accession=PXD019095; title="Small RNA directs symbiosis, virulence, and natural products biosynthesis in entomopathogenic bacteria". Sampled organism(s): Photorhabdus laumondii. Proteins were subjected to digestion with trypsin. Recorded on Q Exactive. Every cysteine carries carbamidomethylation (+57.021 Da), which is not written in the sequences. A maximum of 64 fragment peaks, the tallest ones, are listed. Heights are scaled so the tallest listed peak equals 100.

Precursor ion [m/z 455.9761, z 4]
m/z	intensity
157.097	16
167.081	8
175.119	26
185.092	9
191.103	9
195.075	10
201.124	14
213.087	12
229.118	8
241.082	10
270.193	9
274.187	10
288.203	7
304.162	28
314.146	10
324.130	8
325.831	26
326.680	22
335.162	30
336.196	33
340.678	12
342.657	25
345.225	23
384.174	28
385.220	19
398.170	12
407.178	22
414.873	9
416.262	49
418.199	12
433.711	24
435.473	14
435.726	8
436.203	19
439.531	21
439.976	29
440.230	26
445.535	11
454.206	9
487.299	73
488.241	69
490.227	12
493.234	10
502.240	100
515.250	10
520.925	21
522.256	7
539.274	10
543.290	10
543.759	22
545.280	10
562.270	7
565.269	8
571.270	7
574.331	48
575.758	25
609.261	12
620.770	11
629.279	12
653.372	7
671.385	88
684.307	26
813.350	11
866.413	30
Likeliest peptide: LRN[+0.9840]GTHADHM[+15.9949]PSAAAVR
Chance of being right: 95%
Other contenders: n/a
Modified residues: deamidation on N3 and oxidation on M10
Calculated mass: 1819.8748 Da
Precursor mass error: +0.3 ppm
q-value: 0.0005
Protein match: Killer protein of pyocin s3 (GPY51_13220, A0A6L9JLV3)
Protein positions: 439-455
Species: Photorhabdus laumondii
Order not fixed by the main ion series: L1-R2, G4-T5, A7-D8
Ion assignments: [(502.240, "b9++"), (671.385, "y7"), (487.299, "y5"), (416.262, "y4"), (574.331, "y6"), (336.196, "y7++"), (866.413, "b8"), (335.162, "b9+++"), (439.976, "p-CH4SO++++"), (384.174, "b10+++"), (440.230, "p-CH4SO++++ isotope"), (175.119, "y1"), (575.758, "b10++"), (433.711, "b8++"), (345.225, "y3"), (385.220, "b3"), (157.097, "PS-CO internal"), (340.678, "b6++"), (445.535, "b12+++"), (543.290, "b5"), (274.187, "y2"), (539.274, "y11-CH4SO++"), (493.234, "b9-H2O++"), (185.092, "PS internal"), (270.193, "b2"), (324.130, "HAD internal"), (167.081, "PS-H2O internal"), (571.270, "y11++"), (562.270, "y11-H2O++"), (653.372, "y7-H2O")]